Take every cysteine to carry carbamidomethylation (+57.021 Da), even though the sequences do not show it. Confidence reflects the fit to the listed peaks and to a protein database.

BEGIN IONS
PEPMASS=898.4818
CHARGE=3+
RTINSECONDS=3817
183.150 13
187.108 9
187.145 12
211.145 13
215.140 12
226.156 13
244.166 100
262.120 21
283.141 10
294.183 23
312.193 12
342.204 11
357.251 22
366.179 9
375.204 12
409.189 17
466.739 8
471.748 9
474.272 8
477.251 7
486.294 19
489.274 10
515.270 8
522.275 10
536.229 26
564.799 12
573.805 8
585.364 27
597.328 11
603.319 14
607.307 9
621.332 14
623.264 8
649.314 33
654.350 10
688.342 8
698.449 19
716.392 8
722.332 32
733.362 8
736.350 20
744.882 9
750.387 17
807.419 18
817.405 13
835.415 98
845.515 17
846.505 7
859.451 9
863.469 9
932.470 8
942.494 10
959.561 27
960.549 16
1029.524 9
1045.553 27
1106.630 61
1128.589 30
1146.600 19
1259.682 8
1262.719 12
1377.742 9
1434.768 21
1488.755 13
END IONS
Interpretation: VSPWHDIPLTLGDGVFNFIVEIPK
Chance of being right: 99%
Elemental formula: C129H193N29O34
Theoretical neutral mass: 2692.4265 Da
Precursor neutral mass: 2692.424 Da
Order not shown by the fragments: V1-S2, P3-H5, P23-K24
Annotated peaks: y2 +PK at 244.166 | y3 +I at 357.251 | y4 +E at 486.294 | y5 +V at 585.364 | y6 +I at 698.449 | y7 +F at 845.515 | y8 +N at 959.561 | y9 +F at 1106.630 | y11 +GV at 1262.719 | y12 +D at 1377.742 | y13 +G at 1434.768 | b2 +VS at 187.108 | b5 +PWH at 607.307 | b6 +D at 722.332 | b7 +I at 835.415 | b8 +P at 932.470 | b8++ at 466.739 | b9 +L at 1045.553 | b10 +T at 1146.600 | b10++ at 573.805 | b11 +L at 1259.682 | b14 +GDG at 1488.755 | b14++ at 744.882 | y2-H2O at 226.156 | b7-H2O at 817.405 | b10-H2O at 1128.589 | b10-H2O++ at 564.799 | a7 at 807.419 | int IP-CO at 183.150 | int LT-CO at 187.145 | int IP at 211.145 | int LT at 215.140 | int FN at 262.120 | int PLT-H2O at 294.183 | int PLT at 312.193 | int IVE at 342.204 | int HDI at 366.179 | int NFI at 375.204 | int FNF at 409.189 | int NFIV at 474.272 | int FIVE at 489.274 | int FNFI at 522.275 | int PWHD at 536.229 | int PLTLGD at 597.328 | int PWHDI at 649.314

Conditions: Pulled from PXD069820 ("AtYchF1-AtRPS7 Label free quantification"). Biological source: Arabidopsis thaliana. The sample: material: whole seedlings; time: 11 days old. The proteins had been digested by trypsin. Precursors were fragmented using HCD; instrument: Orbitrap Fusion Lumos.